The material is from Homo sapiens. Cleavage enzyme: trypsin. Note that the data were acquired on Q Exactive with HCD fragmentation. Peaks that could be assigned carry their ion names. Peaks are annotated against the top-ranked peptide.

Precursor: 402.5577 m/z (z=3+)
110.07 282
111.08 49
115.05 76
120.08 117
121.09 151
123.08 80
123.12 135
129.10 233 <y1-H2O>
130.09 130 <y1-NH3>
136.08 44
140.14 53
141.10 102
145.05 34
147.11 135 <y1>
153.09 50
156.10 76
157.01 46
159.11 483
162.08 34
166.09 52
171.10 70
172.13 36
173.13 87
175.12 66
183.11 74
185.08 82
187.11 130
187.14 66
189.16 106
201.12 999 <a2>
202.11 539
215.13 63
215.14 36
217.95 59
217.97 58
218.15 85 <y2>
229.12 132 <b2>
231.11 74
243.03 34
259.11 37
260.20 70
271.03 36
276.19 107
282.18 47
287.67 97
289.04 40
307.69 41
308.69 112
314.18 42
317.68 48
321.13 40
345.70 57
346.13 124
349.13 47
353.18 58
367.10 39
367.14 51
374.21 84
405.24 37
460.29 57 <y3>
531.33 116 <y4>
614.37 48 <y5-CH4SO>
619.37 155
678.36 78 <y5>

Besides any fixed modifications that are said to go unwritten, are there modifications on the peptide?
Yes, record oxidation on M6 and a diglycine remnant of ubiquitin on K8.

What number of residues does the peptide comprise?
10 residues.

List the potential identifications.
DILSVM[Oxidation]AK[GG]AK
Posterior probability: 0.99
Alternatives: none close

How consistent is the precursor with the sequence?
The theoretical m/z is 402.5568, which gives an error of +2.2 ppm.

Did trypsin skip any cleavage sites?
None were missed.

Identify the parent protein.
Phosphorylase b kinase regulatory subunit alpha, liver isoform (PHKA2, P46019), residues 698 to 707.

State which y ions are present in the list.
y1, y2, y3, y4 and y5.